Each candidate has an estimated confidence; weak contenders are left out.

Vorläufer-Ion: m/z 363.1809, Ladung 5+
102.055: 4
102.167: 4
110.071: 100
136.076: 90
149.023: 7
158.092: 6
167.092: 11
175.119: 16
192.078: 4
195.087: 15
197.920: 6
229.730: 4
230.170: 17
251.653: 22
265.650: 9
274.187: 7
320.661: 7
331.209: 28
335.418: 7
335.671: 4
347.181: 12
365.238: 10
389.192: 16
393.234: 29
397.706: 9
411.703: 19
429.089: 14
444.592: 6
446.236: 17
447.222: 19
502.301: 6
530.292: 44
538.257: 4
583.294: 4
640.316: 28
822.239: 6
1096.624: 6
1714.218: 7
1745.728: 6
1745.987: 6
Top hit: [+229.1629]-YHYEAAAHGHDGVR
Est. probability: 99%
Chemical formula: C77[13C]4H115N24[15N]O23
Theoretical neutral mass: 1810.8702 Da
Mass error: -1.2 ppm
Share of listed intensity explained: 81%
Bonds covered: 12 of 13
Species: Rattus norvegicus
Identified fragments: 102.055 -> imm. E | 110.071 -> imm. H | 136.076 -> imm. Y | 158.092 -> y1-17 | 167.092 -> int. HG-28 | 175.119 -> y1 | 195.087 -> int. HG | 230.170 -> tag ion | 265.650 -> b2^2 | 274.187 -> y2 | 320.661 -> y6^2 | 331.209 -> y3 | 347.181 -> b3^2 | 365.238 -> a1 | 389.192 -> y7^2 | 393.234 -> b1 | 411.703 -> b4^2 | 446.236 -> y4 | 447.222 -> b5^2 | 502.301 -> a2 | 530.292 -> b2 | 583.294 -> y5 | 640.316 -> y6

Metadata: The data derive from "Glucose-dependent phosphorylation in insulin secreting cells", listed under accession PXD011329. Biological source: Rattus norvegicus. Experimental condition: strain: INS-1E; material: cell lysate; medium: Krebs-Ringer bicarbonate HEPES buffer; extract: TiO2 phosphopeptide-enriched; multiplexed conditions: high glucose 16.7 mM and low glucose 2.5 mM at 5, 30 and 60 min. The sample was digested using trypsin. Mass spectrometer used: LTQ Orbitrap Elite.